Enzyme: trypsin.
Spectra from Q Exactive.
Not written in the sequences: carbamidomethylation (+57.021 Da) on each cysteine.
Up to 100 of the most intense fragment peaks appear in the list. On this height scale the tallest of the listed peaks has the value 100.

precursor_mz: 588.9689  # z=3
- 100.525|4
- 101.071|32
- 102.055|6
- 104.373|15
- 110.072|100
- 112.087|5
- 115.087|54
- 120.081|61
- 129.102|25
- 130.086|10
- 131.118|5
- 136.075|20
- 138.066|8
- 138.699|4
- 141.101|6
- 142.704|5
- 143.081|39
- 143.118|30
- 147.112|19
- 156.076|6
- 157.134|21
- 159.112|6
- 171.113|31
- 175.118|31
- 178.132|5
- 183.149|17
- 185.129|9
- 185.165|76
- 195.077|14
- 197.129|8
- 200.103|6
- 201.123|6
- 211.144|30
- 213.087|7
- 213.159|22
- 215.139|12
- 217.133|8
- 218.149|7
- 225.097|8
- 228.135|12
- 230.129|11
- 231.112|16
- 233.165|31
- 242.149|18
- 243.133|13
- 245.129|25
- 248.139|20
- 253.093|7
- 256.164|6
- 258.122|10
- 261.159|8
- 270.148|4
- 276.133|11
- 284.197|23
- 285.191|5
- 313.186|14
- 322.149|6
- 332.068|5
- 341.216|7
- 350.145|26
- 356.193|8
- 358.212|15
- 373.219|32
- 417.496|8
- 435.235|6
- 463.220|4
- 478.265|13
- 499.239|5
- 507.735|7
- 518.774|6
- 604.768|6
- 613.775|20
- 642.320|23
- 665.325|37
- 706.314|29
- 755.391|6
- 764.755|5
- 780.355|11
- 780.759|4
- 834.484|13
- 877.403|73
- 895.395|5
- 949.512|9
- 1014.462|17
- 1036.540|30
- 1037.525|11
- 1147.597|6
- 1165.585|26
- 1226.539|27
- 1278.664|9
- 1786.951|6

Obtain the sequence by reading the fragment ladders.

Precursor at m/z 588.9689 and 3+, hence neutral mass 1763.885 Da.

y series, C-terminal residue first, counted from water plus a proton (19.018):
y1 175.118: +156.100 = R
y3 373.219: +198.101 = tentatively P + T, order unknown
y5 665.325: +292.106 = tentatively E + Y, order unknown
y6 780.355: +115.030 = D
y7 877.403: +97.048 = P
y8 1014.462: +137.059 = H
y10 1226.539: +212.077 = tentatively D + P, order unknown
Remaining mass between the last y ion and MH+: 538.35 = an open gap

From the N-terminus, the b series, with one proton (1.007) as its origin:
b2 143.081: +142.074 = tentatively A + A
b3 256.164: +113.083 = L/I
b4 313.186: +57.022 = G

Between the cleavages of b 313.186 and y 1226.539, by the precursor mass: 226.17 = tentatively L/I + L/I

That gives [142.074 Da]LG[226.17 Da][212.077 Da]HPD[292.106 Da][198.101 Da]R; these steps do not settle the rest. Any L could be I.

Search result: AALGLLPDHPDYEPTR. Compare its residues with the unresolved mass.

- AA: calculated 142.074, observed 142.074
- LL: calculated 226.168, observed 226.17
- PD: calculated 212.080, observed 212.077
- YE: calculated 292.106, observed 292.106
- PT: calculated 198.100, observed 198.101
Total: 1763.884 Da calculated, 1763.885 Da from the precursor.

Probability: 99%
Ions assigned: immonium H (110.072), y7 (877.403), a2 (115.087), b2 (143.081), y5 (665.325), y3 (373.219), y1 (175.118), y10 (1226.539), internal PDH (350.145), internal LGL (284.197), y10 2+ (613.775), immonium Y (136.075), internal ALG (242.149), y8 (1014.462), b4 (313.186), y6 (780.355), y3-NH3 (356.193), y8 2+ (507.735), immonium E (102.055), b3 (256.164), y10-H2O 2+ (604.768), immonium R-NH3 (112.087), a4 (285.191)
Probable co-eluting peptide: LVQFIESDSIRPYAK (3+), giving y1 (147.112), b2 (213.159), y2 (218.149), b3 (341.216), y4 (478.265), y7 (834.484), y8 (949.512), y9 (1036.540), y10 (1165.585), y11 (1278.664)